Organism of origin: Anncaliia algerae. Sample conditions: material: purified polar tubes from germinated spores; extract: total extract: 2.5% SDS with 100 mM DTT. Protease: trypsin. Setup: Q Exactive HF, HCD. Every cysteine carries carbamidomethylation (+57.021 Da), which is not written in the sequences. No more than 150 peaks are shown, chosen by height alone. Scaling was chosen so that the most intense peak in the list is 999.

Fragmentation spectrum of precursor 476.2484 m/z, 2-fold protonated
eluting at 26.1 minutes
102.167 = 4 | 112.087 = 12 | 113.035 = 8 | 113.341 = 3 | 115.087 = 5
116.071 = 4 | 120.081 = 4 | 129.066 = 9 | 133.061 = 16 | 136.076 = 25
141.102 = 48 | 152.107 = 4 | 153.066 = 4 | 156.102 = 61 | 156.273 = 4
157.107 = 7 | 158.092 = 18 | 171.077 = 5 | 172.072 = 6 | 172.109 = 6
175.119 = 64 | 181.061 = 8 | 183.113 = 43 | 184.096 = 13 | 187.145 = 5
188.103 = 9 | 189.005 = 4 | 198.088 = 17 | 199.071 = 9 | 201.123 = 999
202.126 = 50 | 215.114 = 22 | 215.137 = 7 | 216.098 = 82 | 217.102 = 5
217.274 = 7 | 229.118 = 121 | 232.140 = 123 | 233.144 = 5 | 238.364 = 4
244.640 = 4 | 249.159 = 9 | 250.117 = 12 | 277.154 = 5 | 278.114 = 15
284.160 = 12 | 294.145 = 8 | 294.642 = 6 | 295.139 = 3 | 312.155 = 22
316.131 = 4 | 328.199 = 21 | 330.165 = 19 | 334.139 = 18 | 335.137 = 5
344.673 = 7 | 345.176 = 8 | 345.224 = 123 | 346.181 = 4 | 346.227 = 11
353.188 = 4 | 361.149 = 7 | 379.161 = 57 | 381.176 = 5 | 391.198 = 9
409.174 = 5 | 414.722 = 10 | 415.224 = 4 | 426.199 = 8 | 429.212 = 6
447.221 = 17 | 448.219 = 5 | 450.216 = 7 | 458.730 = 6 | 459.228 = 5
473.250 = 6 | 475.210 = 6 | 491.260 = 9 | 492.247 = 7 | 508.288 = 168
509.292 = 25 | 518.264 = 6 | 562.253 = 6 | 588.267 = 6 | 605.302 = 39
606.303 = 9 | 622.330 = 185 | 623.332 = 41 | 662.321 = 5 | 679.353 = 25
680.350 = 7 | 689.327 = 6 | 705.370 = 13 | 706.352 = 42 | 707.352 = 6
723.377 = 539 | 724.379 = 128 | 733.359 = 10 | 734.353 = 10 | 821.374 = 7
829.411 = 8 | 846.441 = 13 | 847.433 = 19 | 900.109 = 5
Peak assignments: 112.087 imm. R-NH3 | 136.076 imm. Y | 157.107 y1-H2O+ | 158.092 y1-NH3+ | 175.119 y1+ | 187.145 internal IT-CO | 188.103 internal TN-CO | 198.088 internal TN-H2O | 201.123 a2+ | 202.126 a2+ iso1 | 215.114 y2-NH3+ | 215.137 internal IT | 216.098 internal TN | 217.102 internal TN iso1 | 229.118 b2+ | 232.140 y2+ | 233.144 y2+ iso1 | 249.159 internal YL-CO | 250.117 internal NY-CO | 277.154 internal YL | 278.114 internal NY | 312.155 b3-H2O+ | 328.199 y3-NH3+ | 330.165 b3+ | 345.224 y3+ | 346.227 y3+ iso1 | 353.188 y6-H2O++ | 361.149 internal TNY-H2O | 379.161 internal TNY | 391.198 internal NYL | 426.199 b4-H2O+ | 448.219 internal NYLG | 491.260 y4-NH3+ | 492.247 internal ITNY | 508.288 y4+ | 509.292 y4+ iso1 | 605.302 y5-NH3+ | 606.303 y5-NH3+ iso1 | 622.330 y5+ | 623.332 y5+ iso1 | 705.370 y6-H2O+ | 706.352 y6-NH3+ | 707.352 y6-NH3+ iso1 | 723.377 y6+ | 724.379 y6+ iso1
Plausible peptides: {"DITNYLGR": 0.99}
Modifications: none | Molecular formula: C41H66N12O14 | Monoisotopic mass: 950.4821 Da | Cleavages seen: 6 of 7 | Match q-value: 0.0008 | From protein: Actin-2 (H312_02253, A0A059F032) | Position in protein: 184-191 | Neutral mass: 950.482 Da | Stretches of unproven order: D1-I2